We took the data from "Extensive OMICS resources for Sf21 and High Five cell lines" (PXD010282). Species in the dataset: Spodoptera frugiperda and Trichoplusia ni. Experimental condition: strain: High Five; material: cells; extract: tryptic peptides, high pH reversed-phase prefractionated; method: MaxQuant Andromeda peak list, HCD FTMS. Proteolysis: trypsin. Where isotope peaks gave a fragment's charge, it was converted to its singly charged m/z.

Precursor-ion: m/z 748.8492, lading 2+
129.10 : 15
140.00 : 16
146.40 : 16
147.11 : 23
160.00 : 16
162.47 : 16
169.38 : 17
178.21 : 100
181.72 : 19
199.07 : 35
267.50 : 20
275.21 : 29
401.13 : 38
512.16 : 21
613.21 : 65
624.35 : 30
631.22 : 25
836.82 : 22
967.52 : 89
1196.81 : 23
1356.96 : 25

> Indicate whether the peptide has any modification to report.
Yes, namely cyclisation to pyroglutamate on the N-terminus.

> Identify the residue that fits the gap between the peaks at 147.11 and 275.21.
It works out to 128.10, which fits lysine (K) (residue mass 128.09).

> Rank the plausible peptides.
[-17.0265]-QSDSETLEYWKK
How sure: high
Other candidates: nothing close

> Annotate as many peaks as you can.
967.52 [y7] | 613.21 [b6-H2O] | 401.13 [b4] | 199.07 [b2] | 624.35 [y4] | 275.21 [y2] | 631.22 [b6] | 147.11 [y1] | 512.16 [b5-H2O] | 129.10 [y1-H2O]

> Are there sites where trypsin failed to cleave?
1, located after K11.